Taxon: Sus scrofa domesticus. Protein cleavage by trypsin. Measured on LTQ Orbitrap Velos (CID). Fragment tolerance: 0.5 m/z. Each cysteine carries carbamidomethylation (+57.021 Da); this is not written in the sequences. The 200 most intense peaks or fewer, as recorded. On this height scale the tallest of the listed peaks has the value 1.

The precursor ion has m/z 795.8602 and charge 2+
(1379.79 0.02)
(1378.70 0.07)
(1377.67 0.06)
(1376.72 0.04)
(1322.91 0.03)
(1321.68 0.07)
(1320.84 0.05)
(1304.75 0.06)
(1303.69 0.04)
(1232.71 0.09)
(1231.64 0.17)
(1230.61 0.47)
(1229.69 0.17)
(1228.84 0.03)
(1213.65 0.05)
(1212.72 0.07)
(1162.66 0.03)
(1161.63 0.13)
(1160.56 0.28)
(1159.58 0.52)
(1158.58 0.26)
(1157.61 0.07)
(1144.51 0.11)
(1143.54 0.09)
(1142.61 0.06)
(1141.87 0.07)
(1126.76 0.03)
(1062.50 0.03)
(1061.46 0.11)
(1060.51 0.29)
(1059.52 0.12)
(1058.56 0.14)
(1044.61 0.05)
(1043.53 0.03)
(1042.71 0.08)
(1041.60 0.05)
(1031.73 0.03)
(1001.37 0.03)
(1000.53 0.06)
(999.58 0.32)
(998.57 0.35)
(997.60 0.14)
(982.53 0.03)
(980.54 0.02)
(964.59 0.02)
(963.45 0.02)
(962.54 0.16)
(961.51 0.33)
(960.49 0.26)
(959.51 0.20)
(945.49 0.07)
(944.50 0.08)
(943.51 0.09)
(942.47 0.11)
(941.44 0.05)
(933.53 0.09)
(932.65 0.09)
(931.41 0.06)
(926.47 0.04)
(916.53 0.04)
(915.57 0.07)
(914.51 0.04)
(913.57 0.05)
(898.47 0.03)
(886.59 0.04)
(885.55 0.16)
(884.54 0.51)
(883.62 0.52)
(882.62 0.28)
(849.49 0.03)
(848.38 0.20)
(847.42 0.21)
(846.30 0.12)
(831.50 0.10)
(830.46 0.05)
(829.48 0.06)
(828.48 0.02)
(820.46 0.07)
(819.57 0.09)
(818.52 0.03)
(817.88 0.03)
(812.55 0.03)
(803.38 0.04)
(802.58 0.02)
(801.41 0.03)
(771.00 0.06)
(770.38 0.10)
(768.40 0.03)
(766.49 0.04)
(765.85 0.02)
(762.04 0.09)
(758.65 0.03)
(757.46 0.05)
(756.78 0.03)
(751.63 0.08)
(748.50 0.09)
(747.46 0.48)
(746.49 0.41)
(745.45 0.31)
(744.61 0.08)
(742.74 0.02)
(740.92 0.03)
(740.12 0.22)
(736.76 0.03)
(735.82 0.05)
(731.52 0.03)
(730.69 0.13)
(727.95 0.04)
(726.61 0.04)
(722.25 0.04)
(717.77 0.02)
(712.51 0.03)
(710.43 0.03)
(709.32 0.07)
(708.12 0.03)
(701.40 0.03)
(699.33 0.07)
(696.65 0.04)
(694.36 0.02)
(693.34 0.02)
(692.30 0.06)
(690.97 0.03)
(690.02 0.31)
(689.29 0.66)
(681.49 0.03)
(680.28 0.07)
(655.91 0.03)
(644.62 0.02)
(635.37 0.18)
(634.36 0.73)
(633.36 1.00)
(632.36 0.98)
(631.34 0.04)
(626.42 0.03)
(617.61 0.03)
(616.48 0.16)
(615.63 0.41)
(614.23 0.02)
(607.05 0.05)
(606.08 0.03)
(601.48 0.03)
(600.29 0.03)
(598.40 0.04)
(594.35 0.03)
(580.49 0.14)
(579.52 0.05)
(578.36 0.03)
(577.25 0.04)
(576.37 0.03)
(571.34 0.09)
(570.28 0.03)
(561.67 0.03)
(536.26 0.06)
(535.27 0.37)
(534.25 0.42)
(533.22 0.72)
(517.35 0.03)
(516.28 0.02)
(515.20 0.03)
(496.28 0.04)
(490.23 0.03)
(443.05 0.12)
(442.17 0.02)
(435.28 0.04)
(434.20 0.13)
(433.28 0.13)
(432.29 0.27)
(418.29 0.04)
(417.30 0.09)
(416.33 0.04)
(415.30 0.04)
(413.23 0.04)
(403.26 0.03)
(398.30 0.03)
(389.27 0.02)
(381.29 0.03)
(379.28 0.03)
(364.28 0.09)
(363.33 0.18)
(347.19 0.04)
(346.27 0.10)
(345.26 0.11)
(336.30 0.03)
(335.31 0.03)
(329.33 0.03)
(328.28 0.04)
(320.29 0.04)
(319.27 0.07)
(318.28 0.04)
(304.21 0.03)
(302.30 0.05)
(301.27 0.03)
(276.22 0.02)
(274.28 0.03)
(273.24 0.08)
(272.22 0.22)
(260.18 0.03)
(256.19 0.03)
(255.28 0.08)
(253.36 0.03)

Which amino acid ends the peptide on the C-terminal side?
Arginine, symbol R.

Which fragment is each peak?
272.22	y2
432.29	y3
533.22	y4
632.36	y5
745.45	y6
882.62	y7
997.60	y8
1157.61	y9
363.33	b3
434.20	b4
594.35	b5
709.32	b6
846.30	b7
959.51	b8
1058.56	b9
1159.58	b10
580.49	b10^2
980.54	y8-17
345.26	b3-18
416.33	b4-18
417.30	b4-17
576.37	b5-18
577.25	b5-17
692.30	b6-17
941.44	b8-18
942.47	b8-17
335.31	a3
435.28	b4 iso1
693.34	b6-17 iso1
710.43	b6 iso1
1160.56	b10 iso1

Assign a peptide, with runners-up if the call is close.
NTFACDHIVTCPR
Probability: 0.99
Other contenders: none

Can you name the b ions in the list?
b3, b4, b5, b6, b7, b8, b9 and b10.

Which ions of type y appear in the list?
y2, y3, y4, y5, y6, y7, y8 and y9.

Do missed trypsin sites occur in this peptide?
The peptide contains none.